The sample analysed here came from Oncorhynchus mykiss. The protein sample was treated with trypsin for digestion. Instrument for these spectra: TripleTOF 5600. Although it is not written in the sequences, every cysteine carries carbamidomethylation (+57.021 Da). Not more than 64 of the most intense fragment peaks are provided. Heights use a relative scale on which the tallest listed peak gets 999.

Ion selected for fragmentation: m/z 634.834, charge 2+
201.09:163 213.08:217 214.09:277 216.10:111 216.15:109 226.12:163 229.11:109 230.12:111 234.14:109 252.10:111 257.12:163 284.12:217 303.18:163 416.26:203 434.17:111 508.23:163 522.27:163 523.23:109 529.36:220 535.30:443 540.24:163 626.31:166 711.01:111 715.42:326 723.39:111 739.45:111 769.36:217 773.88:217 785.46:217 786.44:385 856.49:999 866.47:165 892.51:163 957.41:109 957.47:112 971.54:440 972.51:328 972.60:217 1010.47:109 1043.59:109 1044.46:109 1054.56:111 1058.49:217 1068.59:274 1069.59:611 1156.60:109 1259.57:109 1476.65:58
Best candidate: AEPDAANALLQR [confident]
Formula: C53H89N17O19; Matched intensity: 27%; Bonds covered: 6 of 11; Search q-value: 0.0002; Protein: Zgc:162396 (LOC110520216, A0A8C7Q9B9); Position in protein: 227-238; Species: Oncorhynchus mykiss; Precursor neutral mass: 1267.653 Da
Annotation: y8 = 856.49; y9 = 971.54; y10 = 1068.59; y7 = 785.46; y3 = 416.26; b2 = 201.09; y2 = 303.18; internal PDAANA = 540.24